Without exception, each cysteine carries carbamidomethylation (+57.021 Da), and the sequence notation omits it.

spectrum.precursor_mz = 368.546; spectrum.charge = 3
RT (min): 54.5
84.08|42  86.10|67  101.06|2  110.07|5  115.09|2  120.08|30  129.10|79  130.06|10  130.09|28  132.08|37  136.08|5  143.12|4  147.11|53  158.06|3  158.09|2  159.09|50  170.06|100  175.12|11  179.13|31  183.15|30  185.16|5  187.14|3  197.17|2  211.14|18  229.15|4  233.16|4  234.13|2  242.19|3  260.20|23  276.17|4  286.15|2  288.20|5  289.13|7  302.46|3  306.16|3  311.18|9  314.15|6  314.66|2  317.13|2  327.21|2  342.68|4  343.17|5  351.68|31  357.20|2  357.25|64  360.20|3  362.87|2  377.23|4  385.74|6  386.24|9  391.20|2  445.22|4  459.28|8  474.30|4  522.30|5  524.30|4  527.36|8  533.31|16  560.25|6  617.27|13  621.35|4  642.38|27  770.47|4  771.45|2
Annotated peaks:
y(1) 147.11
y(2) 260.20
y(3) 357.25
y(3)++ 179.13
y(5) 527.36
y(6) 642.38
y(7) 770.47
y(7)++ 385.74
y(8)++ 459.28
y(1)-H2O 129.10
y(1)-NH3 130.09
y(2)-H2O 242.19
y(7)-NH3++ 377.23
b(3)-NH3 445.22
b(4)-NH3 560.25
b(5)-NH3 617.27
a(2) 306.16
precursor-NH3+++ 362.87
int(LP-CO) 183.15
int(LP) 211.14
int(FK) 276.17
int(FKD) 391.20
imm. K-NH3 84.08
imm. L/I 86.10
imm. F 120.08
imm. W 159.09
Assignment: WFKDGLPLK - 0.99
PTMs: none | Theoretical neutral mass: 1102.6175 Da | Bond coverage: 7 of 8

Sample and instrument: Source organism: Nasonia vitripennis. Proteolysis was carried out with trypsin. Acquired on Q Exactive HF.